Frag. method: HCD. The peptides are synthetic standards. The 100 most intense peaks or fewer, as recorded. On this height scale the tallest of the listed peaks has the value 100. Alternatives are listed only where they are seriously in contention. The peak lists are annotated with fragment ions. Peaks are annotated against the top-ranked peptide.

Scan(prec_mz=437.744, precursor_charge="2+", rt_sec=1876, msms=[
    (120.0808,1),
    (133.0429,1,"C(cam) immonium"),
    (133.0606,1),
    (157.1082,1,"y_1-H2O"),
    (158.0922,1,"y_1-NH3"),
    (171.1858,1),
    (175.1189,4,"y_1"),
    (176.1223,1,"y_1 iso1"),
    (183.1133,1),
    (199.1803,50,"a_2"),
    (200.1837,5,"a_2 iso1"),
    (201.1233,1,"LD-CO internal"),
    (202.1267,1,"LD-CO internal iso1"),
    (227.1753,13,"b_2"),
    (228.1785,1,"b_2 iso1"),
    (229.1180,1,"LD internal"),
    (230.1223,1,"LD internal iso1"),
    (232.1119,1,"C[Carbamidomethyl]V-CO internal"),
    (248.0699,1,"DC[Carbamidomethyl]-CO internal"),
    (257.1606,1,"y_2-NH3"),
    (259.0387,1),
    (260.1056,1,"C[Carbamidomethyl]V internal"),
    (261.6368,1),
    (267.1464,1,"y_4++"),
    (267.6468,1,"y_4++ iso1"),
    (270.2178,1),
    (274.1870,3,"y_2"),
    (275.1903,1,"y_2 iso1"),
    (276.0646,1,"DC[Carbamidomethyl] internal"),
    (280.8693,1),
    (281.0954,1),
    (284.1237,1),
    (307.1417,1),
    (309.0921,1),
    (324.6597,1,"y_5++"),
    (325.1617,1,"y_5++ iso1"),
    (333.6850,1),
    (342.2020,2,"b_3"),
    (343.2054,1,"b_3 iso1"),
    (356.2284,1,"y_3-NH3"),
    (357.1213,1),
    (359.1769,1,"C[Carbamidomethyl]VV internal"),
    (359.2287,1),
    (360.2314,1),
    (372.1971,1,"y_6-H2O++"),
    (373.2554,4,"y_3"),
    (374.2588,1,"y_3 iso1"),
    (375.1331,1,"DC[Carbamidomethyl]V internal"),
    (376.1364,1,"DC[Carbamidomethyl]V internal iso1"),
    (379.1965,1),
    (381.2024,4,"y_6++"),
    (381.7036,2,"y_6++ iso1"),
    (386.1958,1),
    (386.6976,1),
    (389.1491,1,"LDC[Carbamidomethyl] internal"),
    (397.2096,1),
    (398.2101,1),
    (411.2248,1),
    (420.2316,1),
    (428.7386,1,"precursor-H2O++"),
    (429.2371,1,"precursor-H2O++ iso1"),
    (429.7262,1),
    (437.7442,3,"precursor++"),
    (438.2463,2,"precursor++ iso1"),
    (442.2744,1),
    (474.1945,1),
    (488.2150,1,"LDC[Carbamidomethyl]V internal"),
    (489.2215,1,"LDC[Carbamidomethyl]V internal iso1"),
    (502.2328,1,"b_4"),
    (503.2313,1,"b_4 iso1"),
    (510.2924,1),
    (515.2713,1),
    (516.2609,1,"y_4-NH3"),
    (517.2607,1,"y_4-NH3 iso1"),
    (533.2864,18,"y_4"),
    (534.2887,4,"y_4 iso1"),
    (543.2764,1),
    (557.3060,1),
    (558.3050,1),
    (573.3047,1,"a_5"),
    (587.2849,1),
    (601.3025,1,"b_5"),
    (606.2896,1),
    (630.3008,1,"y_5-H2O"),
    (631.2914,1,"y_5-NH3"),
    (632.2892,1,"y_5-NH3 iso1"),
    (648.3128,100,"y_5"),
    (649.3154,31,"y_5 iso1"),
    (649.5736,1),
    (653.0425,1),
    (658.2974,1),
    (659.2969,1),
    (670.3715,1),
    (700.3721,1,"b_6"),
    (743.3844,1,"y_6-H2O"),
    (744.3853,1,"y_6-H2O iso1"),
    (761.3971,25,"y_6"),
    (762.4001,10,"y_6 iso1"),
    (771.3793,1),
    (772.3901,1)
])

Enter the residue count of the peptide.
A total of 7 residues.

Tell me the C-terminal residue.
That is arginine (R).

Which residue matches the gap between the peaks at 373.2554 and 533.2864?
Gap of 160.0310 observed, consistent with residue mass 160.0306 for cysteine (C) with carbamidomethylation.

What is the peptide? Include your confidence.
LLDC[Carbamidomethyl]VVR
Match confidence: 99%
Other possibilities: -

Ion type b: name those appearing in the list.
b2, b3, b4, b5 and b6.

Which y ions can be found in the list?
y1, y2, y3, y4, y5 and y6.